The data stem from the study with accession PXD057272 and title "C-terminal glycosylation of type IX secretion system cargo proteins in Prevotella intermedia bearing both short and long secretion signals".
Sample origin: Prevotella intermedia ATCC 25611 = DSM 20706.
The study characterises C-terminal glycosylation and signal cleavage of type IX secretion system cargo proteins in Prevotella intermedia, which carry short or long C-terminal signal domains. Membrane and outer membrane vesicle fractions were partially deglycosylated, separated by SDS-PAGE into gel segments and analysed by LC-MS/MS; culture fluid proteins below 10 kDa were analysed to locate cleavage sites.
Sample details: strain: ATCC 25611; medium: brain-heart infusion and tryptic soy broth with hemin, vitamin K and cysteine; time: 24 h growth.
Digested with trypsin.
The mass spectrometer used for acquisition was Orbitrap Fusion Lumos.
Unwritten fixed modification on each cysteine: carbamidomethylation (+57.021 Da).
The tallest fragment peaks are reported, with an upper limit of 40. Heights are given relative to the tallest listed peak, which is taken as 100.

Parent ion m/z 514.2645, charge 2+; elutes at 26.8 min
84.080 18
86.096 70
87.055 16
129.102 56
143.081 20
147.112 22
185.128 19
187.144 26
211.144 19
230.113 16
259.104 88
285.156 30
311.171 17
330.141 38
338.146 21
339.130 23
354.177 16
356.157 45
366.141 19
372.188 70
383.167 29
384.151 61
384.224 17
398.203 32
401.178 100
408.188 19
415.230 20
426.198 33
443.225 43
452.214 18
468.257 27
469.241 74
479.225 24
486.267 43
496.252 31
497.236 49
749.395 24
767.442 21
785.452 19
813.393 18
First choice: LTNTYM[Oxidation]LR (60%)
Precursor neutral mass: 1026.514 Da
Annotation:
86.10: immonium L/I
87.06: immonium N
187.14: a2
311.17: b3-H2O
749.40: y6-CH4SO
813.39: y6